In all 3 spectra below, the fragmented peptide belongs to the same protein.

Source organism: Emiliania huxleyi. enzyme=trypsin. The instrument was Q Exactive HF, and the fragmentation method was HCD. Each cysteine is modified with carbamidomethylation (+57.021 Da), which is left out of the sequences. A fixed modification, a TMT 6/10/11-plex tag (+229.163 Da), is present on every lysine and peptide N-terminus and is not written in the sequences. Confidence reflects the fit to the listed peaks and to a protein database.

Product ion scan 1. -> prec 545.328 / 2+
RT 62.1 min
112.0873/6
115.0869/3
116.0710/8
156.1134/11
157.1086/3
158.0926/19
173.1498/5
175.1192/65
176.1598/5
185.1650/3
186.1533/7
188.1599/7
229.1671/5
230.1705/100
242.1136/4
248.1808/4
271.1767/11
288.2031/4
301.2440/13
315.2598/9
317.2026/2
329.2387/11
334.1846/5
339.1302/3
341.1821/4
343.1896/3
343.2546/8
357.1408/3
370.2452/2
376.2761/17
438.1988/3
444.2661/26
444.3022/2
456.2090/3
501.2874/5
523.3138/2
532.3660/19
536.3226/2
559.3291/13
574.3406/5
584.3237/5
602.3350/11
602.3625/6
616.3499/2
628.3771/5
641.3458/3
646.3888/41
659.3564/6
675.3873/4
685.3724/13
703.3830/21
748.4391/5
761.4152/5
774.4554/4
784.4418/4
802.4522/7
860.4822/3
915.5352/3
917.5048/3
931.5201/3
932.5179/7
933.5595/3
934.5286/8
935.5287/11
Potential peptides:
* VDGTTVLR (0.99)
Peak identities:
mz,ion
112.0873,Imm-R-NH3
157.1086,y1-H2O
158.0926,y1-NH3
175.1192,y1
230.1705,tag ion
271.1767,y2-NH3
288.2031,y2
301.2440,a1
329.2387,b1
370.2452,y3-NH3
444.2661,b2
501.2874,b3
536.3226,precursor-H2O++
574.3406,a4
584.3237,b4-H2O
602.3350,b4
628.3771,y6-H2O
646.3888,y6
675.3873,a5
685.3724,b5-H2O
703.3830,b5
761.4152,y7
774.4554,a6
784.4418,b6-H2O
802.4522,b6
915.5352,b7

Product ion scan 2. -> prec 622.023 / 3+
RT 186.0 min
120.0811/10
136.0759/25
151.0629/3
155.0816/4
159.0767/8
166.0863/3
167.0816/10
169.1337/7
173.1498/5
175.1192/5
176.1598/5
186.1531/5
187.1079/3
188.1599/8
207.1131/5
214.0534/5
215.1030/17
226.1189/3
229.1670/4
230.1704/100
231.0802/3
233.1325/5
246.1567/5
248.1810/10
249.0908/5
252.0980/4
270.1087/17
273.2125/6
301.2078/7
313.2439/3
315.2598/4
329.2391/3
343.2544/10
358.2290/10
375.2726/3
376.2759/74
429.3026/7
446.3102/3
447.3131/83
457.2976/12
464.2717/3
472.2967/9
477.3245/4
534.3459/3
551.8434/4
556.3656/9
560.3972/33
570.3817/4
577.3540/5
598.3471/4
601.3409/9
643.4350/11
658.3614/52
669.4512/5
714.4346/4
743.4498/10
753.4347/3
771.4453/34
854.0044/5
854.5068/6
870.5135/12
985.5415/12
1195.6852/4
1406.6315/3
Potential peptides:
* LEEGIVDATM[+15.9949]LAK (0.99)
Peak identities:
mz,ion
187.1079,int(VD-CO)
215.1030,int(VD)
230.1704,tag ion
231.0802,int(TM[+15.9949]-H2O)
249.0908,int(TM[+15.9949])
315.2598,a1
343.2544,b1
376.2759,y1
429.3026,y2-H2O
447.3131,y2
472.2967,b2
560.3972,y3
601.3409,b3
643.4350,y4-CH4SO
658.3614,b4
743.4498,a5
753.4347,b5-H2O
771.4453,b5
870.5135,b6
985.5415,b7

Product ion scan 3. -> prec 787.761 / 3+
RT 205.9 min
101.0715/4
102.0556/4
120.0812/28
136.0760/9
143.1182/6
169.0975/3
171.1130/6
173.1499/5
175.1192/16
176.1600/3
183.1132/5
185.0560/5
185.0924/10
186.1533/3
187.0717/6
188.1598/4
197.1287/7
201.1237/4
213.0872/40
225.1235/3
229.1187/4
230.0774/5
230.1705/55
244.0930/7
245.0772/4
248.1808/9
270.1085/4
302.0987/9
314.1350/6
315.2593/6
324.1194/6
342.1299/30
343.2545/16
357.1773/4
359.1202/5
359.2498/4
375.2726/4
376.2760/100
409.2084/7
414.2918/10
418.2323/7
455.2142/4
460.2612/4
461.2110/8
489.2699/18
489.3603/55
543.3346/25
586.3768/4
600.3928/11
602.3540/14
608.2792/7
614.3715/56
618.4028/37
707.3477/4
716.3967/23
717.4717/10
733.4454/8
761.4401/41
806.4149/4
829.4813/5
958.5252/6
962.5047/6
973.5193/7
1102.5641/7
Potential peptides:
* LAEAFPDELGADDAVEIK (0.99)
Peak identities:
mz,ion
102.0556,Imm-E
120.0812,Imm-F
143.1182,int(LG-CO)
171.1130,int(LG)
185.0924,int(PD-CO)
187.0717,int(AD)
201.1237,int(VE-CO)
213.0872,int(PD)
229.1187,int(VE)
230.1705,tag ion
244.0930,int(GAD)
245.0772,int(DE)
302.0987,int(ADD)
315.2593,a1
324.1194,int(PDE-H2O)
342.1299,int(PDE)
343.2545,b1
357.1773,int(LGAD)
359.1202,int(GADD)
359.2498,y1-NH3
376.2760,y1
414.2918,b2
455.2142,int(PDEL)
489.3603,y2
543.3346,b3
586.3768,a4
600.3928,y3-H2O
614.3715,b4
618.4028,y3
717.4717,y4
733.4454,a5
761.4401,b5
973.5193,b7
1102.5641,b8

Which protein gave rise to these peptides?
hydroxymethylbilane synthase (EMIHUDRAFT_423968, R1D641).

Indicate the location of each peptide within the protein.
LAEAFPDELGADDAVEIK (60-77), LEEGIVDATMLAK (197-209), VDGTTVLR (304-311).

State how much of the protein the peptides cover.
39 of 388 residues (10%).